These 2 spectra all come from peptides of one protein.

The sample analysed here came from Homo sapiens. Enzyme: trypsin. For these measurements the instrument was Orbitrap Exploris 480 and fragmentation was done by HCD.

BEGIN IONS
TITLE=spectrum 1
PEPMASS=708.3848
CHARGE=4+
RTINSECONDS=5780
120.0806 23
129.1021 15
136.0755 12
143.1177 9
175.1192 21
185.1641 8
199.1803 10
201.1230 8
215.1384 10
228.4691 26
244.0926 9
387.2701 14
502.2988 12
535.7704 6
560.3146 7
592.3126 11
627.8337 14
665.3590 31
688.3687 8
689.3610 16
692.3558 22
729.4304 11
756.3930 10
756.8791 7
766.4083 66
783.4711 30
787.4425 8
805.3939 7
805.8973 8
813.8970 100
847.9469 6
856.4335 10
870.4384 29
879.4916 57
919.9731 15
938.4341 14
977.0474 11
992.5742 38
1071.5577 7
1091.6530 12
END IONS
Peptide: KDGFLQPHFLAEQDIVIITYDVLR
Certainty: confident
Alternatives: none close
Annotation: 120.0806 Imm-F, 136.0755 Imm-Y, 175.1192 y1, 215.1384 int(IT), 244.0926 int(QD), 387.2701 y3, 502.2988 y4, 535.7704 b9^2, 592.3126 b10^2, 627.8337 b11^2, 665.3590 y5, 689.3610 b6, 692.3558 b12^2, 766.4083 y6, 813.8970 b14^2, 870.4384 b15^2, 879.4916 y7, 919.9731 b16^2, 992.5742 y8, 1091.6530 y9

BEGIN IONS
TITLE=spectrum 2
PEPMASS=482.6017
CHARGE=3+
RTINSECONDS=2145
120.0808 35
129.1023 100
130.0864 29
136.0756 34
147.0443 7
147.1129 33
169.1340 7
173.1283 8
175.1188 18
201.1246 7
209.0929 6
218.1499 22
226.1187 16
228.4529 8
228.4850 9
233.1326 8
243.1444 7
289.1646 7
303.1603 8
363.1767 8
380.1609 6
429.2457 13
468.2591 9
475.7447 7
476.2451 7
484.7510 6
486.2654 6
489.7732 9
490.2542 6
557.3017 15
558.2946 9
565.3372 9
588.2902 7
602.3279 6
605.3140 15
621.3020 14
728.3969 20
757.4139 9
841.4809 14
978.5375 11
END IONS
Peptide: KNPQHLYSFIAK
Certainty: confident
Alternatives: none close
Annotation: 120.0808 Imm-F, 129.1023 y1-H2O, 130.0864 y1-NH3, 136.0756 Imm-Y, 147.1129 y1, 201.1246 y2-NH3, 218.1499 y2, 226.1187 b2-NH3, 243.1444 b2, 303.1603 b5^2, 363.1767 int(PQH), 468.2591 b4, 475.7447 b8-H2O^2, 476.2451 b8-H2O^2 isotope, 484.7510 b8^2, 489.7732 y8^2, 565.3372 y5, 588.2902 b5-NH3, 602.3279 y10^2, 605.3140 b5, 728.3969 y6, 841.4809 y7, 978.5375 y8

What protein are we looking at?
E3 ubiquitin-protein ligase SHPRH (SHPRH, Q149N8).